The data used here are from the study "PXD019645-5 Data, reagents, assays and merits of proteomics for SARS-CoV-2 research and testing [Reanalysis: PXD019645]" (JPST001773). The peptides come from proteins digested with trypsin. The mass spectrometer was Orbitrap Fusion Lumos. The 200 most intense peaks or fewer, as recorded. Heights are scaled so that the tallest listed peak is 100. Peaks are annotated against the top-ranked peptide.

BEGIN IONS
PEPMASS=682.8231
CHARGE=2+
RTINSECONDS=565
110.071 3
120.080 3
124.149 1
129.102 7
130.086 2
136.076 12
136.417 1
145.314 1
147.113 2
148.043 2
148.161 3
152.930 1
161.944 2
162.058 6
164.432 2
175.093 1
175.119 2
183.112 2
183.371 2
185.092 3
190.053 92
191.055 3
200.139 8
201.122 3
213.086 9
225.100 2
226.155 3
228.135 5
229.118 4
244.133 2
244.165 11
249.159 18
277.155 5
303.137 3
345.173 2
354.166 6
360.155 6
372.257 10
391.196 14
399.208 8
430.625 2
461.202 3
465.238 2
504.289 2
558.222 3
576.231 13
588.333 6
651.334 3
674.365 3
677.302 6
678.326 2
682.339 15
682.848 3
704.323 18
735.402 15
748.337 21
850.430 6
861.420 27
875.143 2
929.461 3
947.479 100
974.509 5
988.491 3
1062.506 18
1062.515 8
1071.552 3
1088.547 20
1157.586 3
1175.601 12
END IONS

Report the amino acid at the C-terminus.
Lysine, symbol K.

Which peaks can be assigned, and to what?
147.113: y(1) +K
244.165: y(2) +P
372.257: y(3) +K
588.333: y(5) +TD
735.402: y(6) +F
850.430: y(7) +D
947.479: y(8) +P
1062.506: y(9) +D
1175.601: y(10) +I
190.053: b(1) +(ac)-M(ox)
303.137: b(2) +I
129.102: y(1)-H2O
130.086: y(1)-NH3
226.155: y(2)-H2O
929.461: y(8)-H2O
465.238: y(8)-H2O²⁺
1157.586: y(10)-H2O
354.166: b(3)-CH4SO
162.058: a(1)
185.092: internal DP-CO
201.122: internal ID-CO
213.086: internal DP
229.118: internal ID
360.155: internal PDF
461.202: internal PDFT
576.231: internal PDFTD
704.323: internal PDFTDK
120.080: imm F
191.055: b(1) iso1

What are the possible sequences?
(ac)-M(ox)IDPDFTDKPK (very high, 99%)